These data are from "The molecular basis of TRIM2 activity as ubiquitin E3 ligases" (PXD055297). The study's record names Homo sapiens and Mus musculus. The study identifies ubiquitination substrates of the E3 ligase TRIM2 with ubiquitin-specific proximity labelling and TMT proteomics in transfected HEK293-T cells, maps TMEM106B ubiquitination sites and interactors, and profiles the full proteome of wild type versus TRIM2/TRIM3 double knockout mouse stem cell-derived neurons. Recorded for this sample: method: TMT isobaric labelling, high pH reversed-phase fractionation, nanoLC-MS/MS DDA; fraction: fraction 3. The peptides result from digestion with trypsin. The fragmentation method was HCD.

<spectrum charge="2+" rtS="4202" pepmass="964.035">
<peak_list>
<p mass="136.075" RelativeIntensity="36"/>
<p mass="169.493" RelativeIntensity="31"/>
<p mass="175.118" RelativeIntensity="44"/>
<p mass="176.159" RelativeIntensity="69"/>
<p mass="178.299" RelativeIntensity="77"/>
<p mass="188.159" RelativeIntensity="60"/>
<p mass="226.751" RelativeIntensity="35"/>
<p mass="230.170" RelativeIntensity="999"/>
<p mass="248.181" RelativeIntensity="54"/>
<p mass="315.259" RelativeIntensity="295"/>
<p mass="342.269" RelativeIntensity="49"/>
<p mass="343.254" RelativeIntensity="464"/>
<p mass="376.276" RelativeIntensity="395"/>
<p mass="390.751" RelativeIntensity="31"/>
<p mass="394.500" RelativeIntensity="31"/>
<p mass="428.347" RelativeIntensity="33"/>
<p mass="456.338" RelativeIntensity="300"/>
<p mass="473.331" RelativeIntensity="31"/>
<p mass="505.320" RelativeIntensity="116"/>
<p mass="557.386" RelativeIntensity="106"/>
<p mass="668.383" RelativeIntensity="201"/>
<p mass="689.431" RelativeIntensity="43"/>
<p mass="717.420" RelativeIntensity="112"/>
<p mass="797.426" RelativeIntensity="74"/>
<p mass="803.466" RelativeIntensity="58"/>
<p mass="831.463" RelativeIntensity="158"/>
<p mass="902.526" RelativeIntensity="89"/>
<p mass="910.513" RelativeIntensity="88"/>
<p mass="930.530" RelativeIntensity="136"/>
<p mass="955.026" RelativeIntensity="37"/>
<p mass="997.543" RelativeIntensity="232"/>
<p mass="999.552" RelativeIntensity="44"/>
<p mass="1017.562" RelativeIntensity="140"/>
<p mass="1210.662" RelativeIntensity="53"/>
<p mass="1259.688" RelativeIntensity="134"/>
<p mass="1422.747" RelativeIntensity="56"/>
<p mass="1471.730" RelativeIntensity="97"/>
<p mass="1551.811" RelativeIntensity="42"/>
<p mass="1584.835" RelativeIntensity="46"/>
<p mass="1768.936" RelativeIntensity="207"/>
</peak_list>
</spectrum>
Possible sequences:
1. (+229.16)-ILTC(+57.02)NVSLEYEK(+229.16): 0.99
Mods: a TMT 6/10/11-plex tag on the N-terminus, carbamidomethylation on C4 and a TMT 6/10/11-plex tag on K12
Theoretical neutral mass: 1926.0538 Da
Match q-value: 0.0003
Neutral mass: 1926.055 Da
Termini: one end was not made by the enzyme
Assignments: Imm-Y (136.075), whole tag (230.170), a_1 (315.259), b_1 (343.254), y_1 (376.276), a_2 (428.347), b_2 (456.338), y_2 (505.320), b_3 (557.386), y_3 (668.383), b_4 (717.420), y_4 (797.426), a_5 (803.466), b_5 (831.463), y_5 (910.513), b_6 (930.530), precursor-H2O++ (955.026), y_6 (997.543), b_7-H2O (999.552), b_7 (1017.562), y_8 (1210.662), b_9 (1259.688), b_10 (1422.747), y_10 (1471.730), b_11 (1551.811), y_11 (1584.835)